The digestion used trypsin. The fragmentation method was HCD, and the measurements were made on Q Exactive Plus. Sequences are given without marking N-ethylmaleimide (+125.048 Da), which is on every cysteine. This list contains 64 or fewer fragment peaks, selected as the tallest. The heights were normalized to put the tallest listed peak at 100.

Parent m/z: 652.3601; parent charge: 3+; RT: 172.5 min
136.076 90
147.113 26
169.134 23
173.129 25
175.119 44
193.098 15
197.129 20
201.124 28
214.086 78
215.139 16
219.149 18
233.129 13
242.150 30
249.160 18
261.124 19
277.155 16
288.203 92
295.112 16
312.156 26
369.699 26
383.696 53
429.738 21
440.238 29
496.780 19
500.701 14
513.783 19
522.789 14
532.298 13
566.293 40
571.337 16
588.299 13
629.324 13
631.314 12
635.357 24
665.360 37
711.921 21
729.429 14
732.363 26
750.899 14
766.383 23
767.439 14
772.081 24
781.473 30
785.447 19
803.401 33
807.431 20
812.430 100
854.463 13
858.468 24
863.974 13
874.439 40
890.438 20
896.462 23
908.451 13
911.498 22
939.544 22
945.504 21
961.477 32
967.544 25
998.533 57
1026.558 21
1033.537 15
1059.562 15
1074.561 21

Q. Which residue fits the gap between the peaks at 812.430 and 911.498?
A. Subtraction gives 99.068, which matches the residue mass of valine (V) (99.068).

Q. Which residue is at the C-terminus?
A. Residue: arginine (R).

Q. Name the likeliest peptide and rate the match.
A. RKTTLEEVSVFVYDIR [0.99]

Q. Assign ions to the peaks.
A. y6 = 812.430, y2 = 288.203, Y immonium = 136.076, y8 = 998.533, y1 = 175.119, y4 = 566.293, y5 = 665.360, b7 = 858.468, y7 = 911.498, b7^2+ = 429.738, b9-H2O = 1026.558, b9-H2O^2+ = 513.783, b6 = 729.429, b9^2+ = 522.789